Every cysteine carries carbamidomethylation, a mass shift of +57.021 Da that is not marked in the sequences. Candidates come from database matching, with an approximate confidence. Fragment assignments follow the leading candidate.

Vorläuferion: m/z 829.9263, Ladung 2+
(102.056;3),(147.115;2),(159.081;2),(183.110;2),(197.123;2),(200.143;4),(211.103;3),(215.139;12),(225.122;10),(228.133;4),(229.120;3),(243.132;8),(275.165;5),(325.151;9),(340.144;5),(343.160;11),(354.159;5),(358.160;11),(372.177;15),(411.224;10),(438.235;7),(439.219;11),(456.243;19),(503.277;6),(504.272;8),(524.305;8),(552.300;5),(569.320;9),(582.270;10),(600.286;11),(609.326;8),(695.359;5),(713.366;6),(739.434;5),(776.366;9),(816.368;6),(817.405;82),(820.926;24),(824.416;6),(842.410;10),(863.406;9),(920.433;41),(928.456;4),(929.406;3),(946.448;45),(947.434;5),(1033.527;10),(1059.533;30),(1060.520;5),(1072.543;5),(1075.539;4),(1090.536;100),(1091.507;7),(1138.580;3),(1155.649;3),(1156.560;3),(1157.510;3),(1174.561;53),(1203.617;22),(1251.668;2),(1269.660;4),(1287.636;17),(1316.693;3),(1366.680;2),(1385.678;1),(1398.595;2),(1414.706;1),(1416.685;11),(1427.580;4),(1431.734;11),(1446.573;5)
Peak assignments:
102.06: immonium E
147.12: y1
200.14: a2
215.14: int. EL-CO
225.12: int. EL-H2O
228.13: b2
243.13: int. EL
325.15: b3-H2O
343.16: b3
358.16: int. ELD
438.24: b4-H2O
439.22: b4-NH3
456.24: b4
503.28: y4
552.30: b5-NH3
569.32: b5
609.33: b6-NH3
739.43: b7
776.37: y7
820.93: prec-H2O^2+
863.41: y8
920.43: y9
1033.53: y10
1072.54: y11-H2O
1090.54: y11
1138.58: b12-H2O
1203.62: y12
1251.67: b13-H2O
1269.66: b13
1316.69: y13
1366.68: b14-H2O
1414.71: y14-NH3
1431.73: y14
Potential peptides: {"QVDLIGLGSGSELDQK": 0.90}
Monoisotopic mass: 1657.8523 Da | Bonds covered: 11 of 15 | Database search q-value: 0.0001 | Neutral mass: 1657.838 Da | Stretches of unproven order: Q1-V2, G10-E12, D14-Q15

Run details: The study asks how after-ripening, which reduces grain dormancy, changes phosphosignaling in barley embryos during water imbibition. Freshly harvested and after-ripened half-grains were imbibed for 0, 1, 3 and 10 h, and the phosphoproteomes of the dissected embryos were compared. The sample: organism: Hordeum vulgare; strain: Golden Promise; material: embryo; extract: phosphopeptide enrichment (HAMMOC, titania). Proteolytic enzyme: trypsin. The instrument used was TripleTOF 5600.